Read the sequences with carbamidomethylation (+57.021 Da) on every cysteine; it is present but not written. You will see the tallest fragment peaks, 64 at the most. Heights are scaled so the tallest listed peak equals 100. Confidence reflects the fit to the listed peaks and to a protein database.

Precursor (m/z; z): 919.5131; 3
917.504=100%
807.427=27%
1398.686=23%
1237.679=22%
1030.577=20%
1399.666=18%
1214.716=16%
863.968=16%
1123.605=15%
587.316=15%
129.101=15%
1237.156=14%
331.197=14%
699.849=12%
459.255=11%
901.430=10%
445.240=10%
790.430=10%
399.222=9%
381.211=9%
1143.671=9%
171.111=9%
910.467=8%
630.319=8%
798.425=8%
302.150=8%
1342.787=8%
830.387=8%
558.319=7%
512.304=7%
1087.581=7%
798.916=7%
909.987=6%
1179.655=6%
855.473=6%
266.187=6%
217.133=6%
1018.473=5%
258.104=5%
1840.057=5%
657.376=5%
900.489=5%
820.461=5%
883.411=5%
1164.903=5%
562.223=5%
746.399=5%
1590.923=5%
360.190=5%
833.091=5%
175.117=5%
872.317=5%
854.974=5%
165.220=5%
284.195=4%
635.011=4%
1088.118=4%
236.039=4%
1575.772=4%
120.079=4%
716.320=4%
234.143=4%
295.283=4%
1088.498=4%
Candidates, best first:
1. [+42.0106]-LKDIAGEFKEQLQALIPYVLNPSK (confidence 0.99)
Mods: acetylation on the N-terminus; Elemental formula: C128H206N30O37; Backbone bonds with an ion: 15 of 23; Neutral mass: 2755.517 Da; Order not shown by the fragments: L1-K2, G6-E10, Q11-L12, Y18-V19, S23-K24
Ion assignments: 917.504 [y_8] | 807.427 [b_14(2+)] | 1030.577 [y_9] | 1214.716 [y_11] | 863.968 [b_15(2+)] | 587.316 [b_10(2+)] | 129.101 [y_1-18] | 1237.156 [y_22(2+)] | 331.197 [y_3] | 459.255 [y_8(2+)] | 445.240 [y_4] | 399.222 [b_3] | 381.211 [b_3-18] | 1143.671 [y_10] | 798.425 [b_14-18(2+)] | 1342.787 [y_12] | 558.319 [y_5] | 512.304 [b_4] | 1087.581 [y_19(2+)] | 798.916 [b_14-17(2+)] | 1179.655 [y_21(2+)] | 855.473 [b_15-17(2+)] | 266.187 [b_2-18] | 900.489 [y_8-17] | 820.461 [y_7] | 360.190 [int PYV] | 854.974 [b_15-18(2+)] | 284.195 [b_2] | 120.079 [immonium F] | 234.143 [y_2]

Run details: The sample originates from Homo sapiens. Protein digestion was performed with trypsin. For these spectra the fragmentation method was HCD.